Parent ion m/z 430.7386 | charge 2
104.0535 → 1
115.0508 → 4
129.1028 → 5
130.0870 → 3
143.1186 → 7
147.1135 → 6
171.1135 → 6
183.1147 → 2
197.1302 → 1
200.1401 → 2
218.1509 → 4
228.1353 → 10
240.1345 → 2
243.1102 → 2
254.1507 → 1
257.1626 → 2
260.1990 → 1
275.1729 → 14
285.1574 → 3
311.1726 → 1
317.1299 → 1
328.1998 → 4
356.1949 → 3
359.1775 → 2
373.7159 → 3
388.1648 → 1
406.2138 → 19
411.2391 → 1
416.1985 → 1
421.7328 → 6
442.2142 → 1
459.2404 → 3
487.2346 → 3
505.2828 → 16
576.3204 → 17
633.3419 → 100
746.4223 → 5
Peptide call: GGLGAVMGAK
Certainty: 0.99
Close rivals: none in contention
Formula: C36H65N11O11S; Calculated mass: 859.4586 Da; Error: +4.7 ppm; Explained intensity: 92%; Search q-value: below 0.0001; Order not shown by the fragments: none
Peaks accounted for: 147.11 [y1] | 218.15 [y2] | 275.17 [y3] | 406.21 [y4] | 505.28 [y5] | 576.32 [y6] | 633.34 [y7] | 746.42 [y8] | 373.72 [y8++] | 115.05 [b2] | 228.14 [b3] | 285.16 [b4] | 356.19 [b5] | 129.10 [y1-H2O] | 130.09 [y1-NH3] | 257.16 [y3-H2O] | 200.14 [a3] | 328.20 [a5] | 421.73 [prec-H2O++] | 143.12 [int GL-CO] | 171.11 [int GL] | 359.18 [int GAVM] | 104.05 [imm M]

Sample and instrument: Sample details: material: cells; genotype: wild type; treatment: electron donor: methanol; dose: 20 mM; medium: sulfate basal medium with cobalt and vitamin B12; time: mid-exponential phase. Proteolysis: trypsin. Data were collected with HCD fragmentation on Orbitrap Exploris 480.